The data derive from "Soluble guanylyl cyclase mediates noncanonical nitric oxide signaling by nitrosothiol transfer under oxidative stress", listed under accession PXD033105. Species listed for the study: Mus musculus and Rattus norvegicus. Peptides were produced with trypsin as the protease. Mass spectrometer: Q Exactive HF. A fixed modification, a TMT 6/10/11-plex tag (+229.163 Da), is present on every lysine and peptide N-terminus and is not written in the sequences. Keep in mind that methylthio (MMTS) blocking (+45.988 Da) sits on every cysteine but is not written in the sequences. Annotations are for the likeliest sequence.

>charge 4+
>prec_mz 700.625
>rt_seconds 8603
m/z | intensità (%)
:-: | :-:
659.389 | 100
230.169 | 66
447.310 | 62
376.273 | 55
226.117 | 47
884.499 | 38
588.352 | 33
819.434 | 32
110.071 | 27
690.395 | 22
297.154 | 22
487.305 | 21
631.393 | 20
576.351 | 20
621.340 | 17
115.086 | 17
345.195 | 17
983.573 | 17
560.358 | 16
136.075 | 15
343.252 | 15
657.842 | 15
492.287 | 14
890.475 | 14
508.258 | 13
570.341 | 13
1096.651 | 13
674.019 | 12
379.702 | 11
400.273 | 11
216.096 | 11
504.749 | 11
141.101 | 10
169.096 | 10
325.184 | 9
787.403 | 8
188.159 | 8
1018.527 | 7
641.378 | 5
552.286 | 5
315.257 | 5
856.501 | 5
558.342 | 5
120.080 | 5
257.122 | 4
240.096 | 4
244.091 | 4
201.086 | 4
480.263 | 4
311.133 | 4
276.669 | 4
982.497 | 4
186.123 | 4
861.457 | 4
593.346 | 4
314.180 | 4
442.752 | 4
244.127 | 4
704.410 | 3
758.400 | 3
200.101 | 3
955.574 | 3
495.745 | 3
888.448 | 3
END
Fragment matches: 376.273 [y1 +K], 447.310 [y2 +A], 576.351 [y3 +E], 690.395 [y4 +N], 819.434 [y5 +E], 890.475 [y6 +A], 1018.527 [y7 +Q], 657.842 [y10^2+ +PAQ], 343.252 [b1 +L], 400.273 [b2 +G], 487.305 [b3 +S], 588.352 [b4 +T], 659.389 [b5 +A], 884.499 [b7 +PQ], 983.573 [b8 +V], 1096.651 [b9 +L], 558.342 [y3-H2O], 570.341 [b4-H2O], 641.378 [b5-H2O], 315.257 [a1], 560.358 [a4], 631.393 [a5], 856.501 [a7], 955.574 [a8], 141.101 [int(AP-CO)], 169.096 [int(AP)], 200.101 [int(AQ)], 201.086 [int(AE)], 216.096 [int(NT)], 226.117 [int(PQ)], 244.091 [int(EN)], 257.122 [int(QQ)], 297.154 [int(APQ)], 325.184 [int(PQV)], 230.169 [whole tag]
Ranking:
1) LGSTAPQVLNTSSPAQQAENEAK, almost certain
Modified residues: only the fixed ones; Formula: C113[13C]8H201N31[15N]2O42; Calculated mass: 2798.4816 Da; Backbone bonds with an ion: 16 of 22; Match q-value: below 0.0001; Residues the ladder does not order: P6-Q7, N10-S13, P14-Q16